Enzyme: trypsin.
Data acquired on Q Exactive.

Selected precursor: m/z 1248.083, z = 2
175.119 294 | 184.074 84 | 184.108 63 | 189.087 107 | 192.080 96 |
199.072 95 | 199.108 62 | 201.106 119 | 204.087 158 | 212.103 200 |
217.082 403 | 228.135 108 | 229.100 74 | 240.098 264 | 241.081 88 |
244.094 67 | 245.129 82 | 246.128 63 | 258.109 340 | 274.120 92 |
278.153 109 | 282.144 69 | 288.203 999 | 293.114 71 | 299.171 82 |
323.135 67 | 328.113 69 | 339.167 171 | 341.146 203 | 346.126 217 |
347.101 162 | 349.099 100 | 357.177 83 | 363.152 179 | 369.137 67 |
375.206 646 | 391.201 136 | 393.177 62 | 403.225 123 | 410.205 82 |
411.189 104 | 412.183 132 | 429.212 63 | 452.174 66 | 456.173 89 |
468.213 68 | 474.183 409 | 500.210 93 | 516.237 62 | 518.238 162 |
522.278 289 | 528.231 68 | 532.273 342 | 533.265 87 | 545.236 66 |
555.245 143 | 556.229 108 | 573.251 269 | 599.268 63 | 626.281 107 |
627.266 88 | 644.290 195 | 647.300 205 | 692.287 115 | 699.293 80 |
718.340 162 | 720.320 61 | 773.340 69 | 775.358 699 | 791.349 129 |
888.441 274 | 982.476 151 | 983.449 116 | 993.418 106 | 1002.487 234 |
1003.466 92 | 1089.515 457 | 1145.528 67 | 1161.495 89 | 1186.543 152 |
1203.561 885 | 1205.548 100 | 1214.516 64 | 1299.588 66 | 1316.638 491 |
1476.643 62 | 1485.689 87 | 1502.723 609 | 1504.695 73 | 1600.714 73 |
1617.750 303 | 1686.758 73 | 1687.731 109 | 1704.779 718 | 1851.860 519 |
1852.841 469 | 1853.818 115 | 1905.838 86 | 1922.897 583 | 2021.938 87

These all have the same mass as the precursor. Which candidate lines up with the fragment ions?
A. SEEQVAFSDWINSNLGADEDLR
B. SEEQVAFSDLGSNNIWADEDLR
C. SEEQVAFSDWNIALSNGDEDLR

It's A: SEEQVAFSDWINSNLGADEDLR. Matched b and y ions stand at 25 for A, 19 for B and 20 for C.

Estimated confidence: high
Fragment annotation:
- 175.12: y1+
- 288.20: y2+
- 403.23: y3+
- 532.27: y4+
- 647.30: y5+
- 718.34: y6+
- 775.36: y7+
- 888.44: y8+
- 1002.49: y9+
- 1089.52: y10+
- 1203.56: y11+
- 1316.64: y12+
- 1502.72: y13+
- 1617.75: y14+
- 1704.78: y15+
- 1851.86: y16+
- 1922.90: y17+
- 2021.94: y18+
- 217.08: b2+
- 346.13: b3+
- 474.18: b4+
- 573.25: b5+
- 644.29: b6+
- 791.35: b7+
- 993.42: b9+
- 1186.54: y11-NH3+
- 1485.69: y13-NH3+
- 1600.71: y14-NH3+
- 1686.76: y15-H2O+
- 199.07: b2-H2O+
- 328.11: b3-H2O+
- 456.17: b4-H2O+
- 555.25: b5-H2O+
- 556.23: b5-NH3+
- 626.28: b6-H2O+
- 627.27: b6-NH3+
- 773.34: b7-H2O+
- 1161.50: b10-H2O+
- 1476.64: b13-NH3+
- 189.09: a2+
- 228.14: internal QV
- 240.10: internal EQ-H2O
- 244.09: internal GAD
- 258.11: internal EQ
- 299.17: internal QVA
- 339.17: internal EQV-H2O
- 357.18: internal EQV
- 429.21: internal INSN